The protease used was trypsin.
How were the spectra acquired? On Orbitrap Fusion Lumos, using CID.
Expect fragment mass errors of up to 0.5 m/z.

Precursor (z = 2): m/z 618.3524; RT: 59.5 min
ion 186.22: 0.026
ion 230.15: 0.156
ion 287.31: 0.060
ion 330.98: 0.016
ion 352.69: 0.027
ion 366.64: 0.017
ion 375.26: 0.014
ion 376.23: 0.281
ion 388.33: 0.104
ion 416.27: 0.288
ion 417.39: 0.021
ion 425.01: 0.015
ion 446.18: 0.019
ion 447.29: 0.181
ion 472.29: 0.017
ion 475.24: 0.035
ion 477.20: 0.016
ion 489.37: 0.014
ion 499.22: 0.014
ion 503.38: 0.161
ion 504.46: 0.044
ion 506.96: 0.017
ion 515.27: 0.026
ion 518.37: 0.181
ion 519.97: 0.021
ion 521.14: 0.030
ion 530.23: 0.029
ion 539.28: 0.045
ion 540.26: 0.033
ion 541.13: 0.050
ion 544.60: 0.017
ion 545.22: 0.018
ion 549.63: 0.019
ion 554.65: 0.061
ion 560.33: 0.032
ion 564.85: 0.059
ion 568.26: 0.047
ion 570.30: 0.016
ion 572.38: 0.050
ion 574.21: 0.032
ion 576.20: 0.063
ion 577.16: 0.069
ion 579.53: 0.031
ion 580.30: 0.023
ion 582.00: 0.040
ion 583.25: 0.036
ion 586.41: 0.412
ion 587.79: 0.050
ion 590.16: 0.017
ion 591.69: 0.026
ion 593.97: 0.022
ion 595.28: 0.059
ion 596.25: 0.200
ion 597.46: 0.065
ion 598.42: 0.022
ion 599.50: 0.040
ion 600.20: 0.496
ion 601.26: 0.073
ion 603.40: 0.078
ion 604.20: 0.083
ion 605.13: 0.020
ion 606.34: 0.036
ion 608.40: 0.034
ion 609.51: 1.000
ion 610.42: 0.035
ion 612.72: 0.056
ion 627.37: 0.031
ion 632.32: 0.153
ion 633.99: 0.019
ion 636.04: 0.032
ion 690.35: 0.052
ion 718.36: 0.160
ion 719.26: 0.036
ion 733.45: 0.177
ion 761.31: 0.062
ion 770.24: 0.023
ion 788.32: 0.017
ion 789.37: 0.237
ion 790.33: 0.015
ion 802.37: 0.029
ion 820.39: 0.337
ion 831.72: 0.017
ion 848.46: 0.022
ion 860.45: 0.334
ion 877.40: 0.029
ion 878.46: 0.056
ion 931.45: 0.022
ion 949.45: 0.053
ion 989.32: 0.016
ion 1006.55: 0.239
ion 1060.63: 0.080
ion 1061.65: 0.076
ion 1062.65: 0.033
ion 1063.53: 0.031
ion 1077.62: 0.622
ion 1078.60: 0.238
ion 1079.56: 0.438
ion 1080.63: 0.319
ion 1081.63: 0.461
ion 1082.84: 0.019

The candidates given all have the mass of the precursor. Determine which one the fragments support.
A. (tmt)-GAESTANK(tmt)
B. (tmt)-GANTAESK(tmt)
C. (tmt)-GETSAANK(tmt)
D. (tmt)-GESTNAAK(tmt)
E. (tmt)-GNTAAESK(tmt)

Option D: (tmt)-GESTNAAK(tmt). Match counts for b and y ions: 8 for A, 7 for B, 10 for C, 15 for D and 5 for E.

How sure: 99%
Fragment ions:
  376.23 y1
  447.29 y2
  518.37 y3
  632.32 y4
  733.45 y5
  820.39 y6
  949.45 y7
  287.31 b1
  416.27 b2
  503.38 b3
  604.20 b4
  718.36 b5
  789.37 b6
  860.45 b7
  802.37 y6-H2O
  931.45 y7-H2O
  388.33 a2
  690.35 a5
  609.51 precursor-H2O²⁺
  417.39 b2 iso1
  504.46 b3 iso1
  605.13 b4 iso1
  719.26 b5 iso1
  790.33 b6 iso1